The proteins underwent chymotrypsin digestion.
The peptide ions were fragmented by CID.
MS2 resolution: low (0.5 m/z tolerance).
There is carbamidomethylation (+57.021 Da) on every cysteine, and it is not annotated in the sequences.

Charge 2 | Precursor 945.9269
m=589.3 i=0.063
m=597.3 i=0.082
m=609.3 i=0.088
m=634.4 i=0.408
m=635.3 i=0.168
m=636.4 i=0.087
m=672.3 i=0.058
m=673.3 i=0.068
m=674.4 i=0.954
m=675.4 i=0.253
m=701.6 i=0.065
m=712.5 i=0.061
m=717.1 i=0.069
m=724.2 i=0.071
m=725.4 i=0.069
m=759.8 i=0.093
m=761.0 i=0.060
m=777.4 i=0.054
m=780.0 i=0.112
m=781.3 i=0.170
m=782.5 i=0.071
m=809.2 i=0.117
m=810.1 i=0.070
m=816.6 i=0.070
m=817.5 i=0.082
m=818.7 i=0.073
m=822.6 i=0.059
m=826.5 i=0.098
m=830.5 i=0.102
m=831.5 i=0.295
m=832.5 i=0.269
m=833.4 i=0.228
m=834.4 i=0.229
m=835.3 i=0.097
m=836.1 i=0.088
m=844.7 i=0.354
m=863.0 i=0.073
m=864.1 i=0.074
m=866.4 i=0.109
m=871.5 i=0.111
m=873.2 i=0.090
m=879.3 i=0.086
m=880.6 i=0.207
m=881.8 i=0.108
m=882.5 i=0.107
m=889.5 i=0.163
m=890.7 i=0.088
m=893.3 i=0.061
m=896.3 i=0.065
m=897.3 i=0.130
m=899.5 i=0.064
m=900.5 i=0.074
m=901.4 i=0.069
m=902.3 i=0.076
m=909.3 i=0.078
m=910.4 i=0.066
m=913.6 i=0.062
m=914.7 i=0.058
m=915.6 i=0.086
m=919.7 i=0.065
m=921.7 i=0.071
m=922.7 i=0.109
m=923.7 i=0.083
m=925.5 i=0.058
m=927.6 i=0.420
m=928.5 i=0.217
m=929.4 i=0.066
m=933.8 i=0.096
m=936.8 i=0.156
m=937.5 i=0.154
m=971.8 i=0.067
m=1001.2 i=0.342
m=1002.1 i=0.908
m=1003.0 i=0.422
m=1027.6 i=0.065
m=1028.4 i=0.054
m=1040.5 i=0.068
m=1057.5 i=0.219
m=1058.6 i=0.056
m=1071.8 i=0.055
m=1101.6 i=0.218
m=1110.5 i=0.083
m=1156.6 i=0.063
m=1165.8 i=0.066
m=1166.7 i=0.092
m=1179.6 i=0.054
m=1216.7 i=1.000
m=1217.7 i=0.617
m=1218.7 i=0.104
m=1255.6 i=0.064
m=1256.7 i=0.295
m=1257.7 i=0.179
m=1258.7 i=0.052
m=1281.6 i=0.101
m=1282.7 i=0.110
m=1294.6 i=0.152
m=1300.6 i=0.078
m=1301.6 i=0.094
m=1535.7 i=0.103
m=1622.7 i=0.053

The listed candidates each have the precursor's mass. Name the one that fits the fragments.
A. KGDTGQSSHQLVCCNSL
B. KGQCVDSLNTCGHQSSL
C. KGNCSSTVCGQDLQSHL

The answer is KGNCSSTVCGQDLQSHL, option C.

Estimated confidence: 0.99
Explained peaks: 597.3: y5; 634.4: b6; 635.3: b6 isotope; 712.5: y6; 834.4: b8; 835.3: b8 isotope; 844.7: y15-H2O++; 880.6: b16++ or y8-NH3; 897.3: y8; 936.8: precursor-H2O++; 1040.5: y9-NH3; 1057.5: y9; 1058.6: y9 isotope; 1156.6: y10; 1179.6: b11; 1294.6: b12; 1535.7: b14; 1622.7: b15